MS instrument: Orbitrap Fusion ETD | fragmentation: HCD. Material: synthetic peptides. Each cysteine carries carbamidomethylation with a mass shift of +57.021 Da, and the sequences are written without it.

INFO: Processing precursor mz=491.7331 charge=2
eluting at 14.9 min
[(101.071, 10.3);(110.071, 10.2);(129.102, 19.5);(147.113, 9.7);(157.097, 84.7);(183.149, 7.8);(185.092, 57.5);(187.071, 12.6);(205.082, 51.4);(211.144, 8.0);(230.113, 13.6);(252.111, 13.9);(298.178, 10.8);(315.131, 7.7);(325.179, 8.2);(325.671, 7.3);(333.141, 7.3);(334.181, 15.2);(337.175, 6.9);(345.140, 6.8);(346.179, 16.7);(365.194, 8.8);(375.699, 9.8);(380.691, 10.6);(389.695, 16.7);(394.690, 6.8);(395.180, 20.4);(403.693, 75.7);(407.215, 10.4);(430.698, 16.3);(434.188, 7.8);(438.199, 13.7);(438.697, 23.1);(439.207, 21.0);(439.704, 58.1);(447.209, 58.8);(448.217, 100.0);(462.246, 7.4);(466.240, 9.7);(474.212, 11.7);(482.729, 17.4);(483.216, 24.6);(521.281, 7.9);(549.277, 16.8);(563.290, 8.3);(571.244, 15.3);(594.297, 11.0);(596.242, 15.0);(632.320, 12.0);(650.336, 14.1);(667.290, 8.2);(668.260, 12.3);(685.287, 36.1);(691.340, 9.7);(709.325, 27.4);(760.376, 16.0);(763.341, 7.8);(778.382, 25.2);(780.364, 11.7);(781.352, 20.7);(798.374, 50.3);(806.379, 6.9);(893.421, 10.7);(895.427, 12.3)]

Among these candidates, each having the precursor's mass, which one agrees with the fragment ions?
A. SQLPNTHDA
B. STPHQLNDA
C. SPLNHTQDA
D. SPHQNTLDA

Choice C, SPLNHTQDA. Matched b and y ions by option: 7 for A, 7 for B, 14 for C and 10 for D.

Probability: 99%
Matched peaks: 448.217 -> y8^2, 157.097 -> a2, 447.209 -> b8^2, 439.704 -> y8-NH3^2, 185.092 -> b2, 205.082 -> y2, 798.374 -> y7, 685.287 -> y6, 778.382 -> b7, 483.216 -> prec-NH3^2, 438.697 -> b8-NH3^2, 439.207 -> y8-H2O^2, 781.352 -> y7-NH3, 482.729 -> prec-H2O^2, 549.277 -> b5, 389.695 -> b7^2, 760.376 -> b7-H2O, 571.244 -> y5, 252.111 -> NH internal, 438.199 -> b8-H2O^2, 230.113 -> TQ internal, 187.071 -> y2-H2O, 895.427 -> y8, 668.260 -> y6-NH3, 632.320 -> b6-H2O, 780.364 -> y7-H2O, 298.178 -> b3, 380.691 -> b7-H2O^2, 101.071 -> imm(Q), 110.071 -> imm(H), 466.240 -> LNHT internal, 365.194 -> LNH internal, 563.290 -> PLNHT internal, 211.144 -> PL internal, 521.281 -> a5, 434.188 -> y4, 183.149 -> PL-CO internal, 315.131 -> y3-H2O, 462.246 -> PLNH internal, 333.141 -> y3, 345.140 -> TQD internal